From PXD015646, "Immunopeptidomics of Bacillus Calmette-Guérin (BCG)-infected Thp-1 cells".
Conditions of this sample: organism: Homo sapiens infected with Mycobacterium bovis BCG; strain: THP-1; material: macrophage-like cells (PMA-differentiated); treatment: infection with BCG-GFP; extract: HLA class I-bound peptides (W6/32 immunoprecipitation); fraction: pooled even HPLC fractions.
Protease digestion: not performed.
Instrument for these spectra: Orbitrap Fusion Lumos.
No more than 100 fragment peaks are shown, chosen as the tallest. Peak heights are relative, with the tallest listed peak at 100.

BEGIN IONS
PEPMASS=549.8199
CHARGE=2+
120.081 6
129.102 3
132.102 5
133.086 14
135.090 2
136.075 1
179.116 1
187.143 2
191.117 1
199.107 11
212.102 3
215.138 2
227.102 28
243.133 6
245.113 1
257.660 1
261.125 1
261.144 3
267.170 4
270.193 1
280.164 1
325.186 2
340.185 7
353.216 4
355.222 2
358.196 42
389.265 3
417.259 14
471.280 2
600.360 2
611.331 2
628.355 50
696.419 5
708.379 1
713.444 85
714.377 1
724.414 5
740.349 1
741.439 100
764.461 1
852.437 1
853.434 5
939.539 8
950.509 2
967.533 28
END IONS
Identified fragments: {"y1 +L": 132.102, "y2 +E": 261.144, "y3 +P": 358.196, "y4 +L": 471.280, "b2 +RL": 270.193, "b3 +F": 417.259, "b4++ +P": 257.660, "b5 +N": 628.355, "b6 +L": 741.439, "b8 +PE": 967.533, "y2-H2O": 243.133, "y3-H2O": 340.185, "b5-NH3": 611.331, "b6-NH3": 724.414, "b8-NH3": 950.509, "a3": 389.265, "a5": 600.360, "a6": 713.444, "a8": 939.539, "internal PE-CO": 199.107, "internal PN": 212.102, "internal PE": 227.102, "internal PNL": 325.186, "imm F": 120.081}
Peptide call: RLFPNLPEL
Confidence: 99%
Modified residues: none; Elemental formula: C52H83N13O13; Monoisotopic mass: 1097.6233 Da; Explained intensity: 88%; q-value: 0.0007; Source protein: Rho guanine nucleotide exchange factor 11 (ARHGEF11, O15085)